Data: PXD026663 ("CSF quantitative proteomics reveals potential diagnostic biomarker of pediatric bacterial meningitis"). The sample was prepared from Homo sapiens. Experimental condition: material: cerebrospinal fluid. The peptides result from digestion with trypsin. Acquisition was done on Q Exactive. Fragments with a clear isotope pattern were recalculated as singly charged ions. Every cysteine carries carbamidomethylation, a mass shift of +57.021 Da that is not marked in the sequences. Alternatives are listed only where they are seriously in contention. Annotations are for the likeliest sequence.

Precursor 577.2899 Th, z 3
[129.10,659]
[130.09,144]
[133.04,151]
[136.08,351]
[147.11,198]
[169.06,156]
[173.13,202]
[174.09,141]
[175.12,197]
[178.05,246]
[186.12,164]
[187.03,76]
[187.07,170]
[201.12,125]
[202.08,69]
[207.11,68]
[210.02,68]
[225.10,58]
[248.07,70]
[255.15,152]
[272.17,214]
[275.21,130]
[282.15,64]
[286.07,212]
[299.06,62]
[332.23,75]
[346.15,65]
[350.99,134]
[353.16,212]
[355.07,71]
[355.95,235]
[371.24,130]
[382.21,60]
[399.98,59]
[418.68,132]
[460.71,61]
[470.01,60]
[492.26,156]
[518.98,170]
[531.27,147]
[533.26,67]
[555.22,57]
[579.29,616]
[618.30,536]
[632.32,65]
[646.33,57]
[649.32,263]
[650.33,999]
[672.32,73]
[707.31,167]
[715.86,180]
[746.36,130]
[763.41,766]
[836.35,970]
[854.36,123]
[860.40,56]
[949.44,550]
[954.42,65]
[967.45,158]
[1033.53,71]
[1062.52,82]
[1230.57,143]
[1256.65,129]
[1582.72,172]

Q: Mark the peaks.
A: 147.11 -> y1 +K | 275.21 -> y2 +K | 332.23 -> y3 +G | 492.26 -> y4 +C | 579.29 -> y5 +S | 650.33 -> y6 +A | 763.41 -> y7 +L | 382.21 -> y7^2+ | 1256.65 -> y11 | 715.86 -> y13^2+ +SS | 187.07 -> b2 +EG | 854.36 -> b8 | 967.45 -> b9 +L | 129.10 -> y1-H2O | 130.09 -> y1-NH3 | 632.32 -> y6-H2O | 169.06 -> b2-H2O | 282.15 -> b3-H2O | 707.31 -> b7-H2O | 836.35 -> b8-H2O | 418.68 -> b8-H2O^2+ | 949.44 -> b9-H2O | 1062.52 -> b10-H2O | 173.13 -> internal LS-CO | 186.12 -> internal GK | 201.12 -> internal LS | 225.10 -> internal SH | 248.07 -> internal SC | 346.15 -> internal CGK | 133.04 -> imm(C(cam))

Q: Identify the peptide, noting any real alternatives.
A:
1) EGLSSHNELLASCGKK | secure